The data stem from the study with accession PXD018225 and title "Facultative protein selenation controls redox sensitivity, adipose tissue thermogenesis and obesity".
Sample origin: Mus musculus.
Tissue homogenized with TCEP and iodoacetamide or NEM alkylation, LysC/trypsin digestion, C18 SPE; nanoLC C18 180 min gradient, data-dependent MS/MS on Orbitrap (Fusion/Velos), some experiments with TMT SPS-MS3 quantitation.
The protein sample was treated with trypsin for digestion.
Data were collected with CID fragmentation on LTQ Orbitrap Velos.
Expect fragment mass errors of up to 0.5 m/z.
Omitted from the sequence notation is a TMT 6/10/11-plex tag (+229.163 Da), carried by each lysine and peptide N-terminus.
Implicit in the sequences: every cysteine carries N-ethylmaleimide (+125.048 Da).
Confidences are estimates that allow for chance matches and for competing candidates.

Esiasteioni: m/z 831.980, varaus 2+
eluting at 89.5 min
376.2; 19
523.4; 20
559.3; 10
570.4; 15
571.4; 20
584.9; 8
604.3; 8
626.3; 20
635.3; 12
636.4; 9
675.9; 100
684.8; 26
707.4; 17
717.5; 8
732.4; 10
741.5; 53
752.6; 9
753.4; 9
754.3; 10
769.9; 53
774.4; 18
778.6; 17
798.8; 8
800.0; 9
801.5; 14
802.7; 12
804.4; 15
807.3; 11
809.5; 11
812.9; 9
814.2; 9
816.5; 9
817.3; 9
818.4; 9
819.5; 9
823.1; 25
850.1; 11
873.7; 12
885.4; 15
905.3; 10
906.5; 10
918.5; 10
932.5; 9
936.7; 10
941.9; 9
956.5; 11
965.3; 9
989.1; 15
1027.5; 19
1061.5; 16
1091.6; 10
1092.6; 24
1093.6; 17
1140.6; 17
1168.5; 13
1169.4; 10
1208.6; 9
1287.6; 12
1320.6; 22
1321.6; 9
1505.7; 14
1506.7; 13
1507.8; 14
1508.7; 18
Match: ICWQAAIFK
Est. probability: 0.99
Molecular formula: C74[13C]8H125N15[15N]2O17S | Theoretical neutral mass: 1661.9369 Da | Protein match: Phosphatidylinositol 4-kinase alpha (Pi4ka, E9Q3L2) | Position in protein: 1845-1853 | Protein's organism: Mus musculus | Neutral mass: 1661.945 Da | Residues the ladder does not order: none
Fragment ions:
376.2	y1
523.4	y2
571.4	b2
636.4	y3
707.4	y4
778.6	y5
823.1	precursor-18(2+)
885.4	b4
906.5	y6
956.5	b5
1027.5	b6
1092.6	y7
1093.6	y7 iso1
1140.6	b7
1287.6	b8
1320.6	y8
1321.6	y8 iso1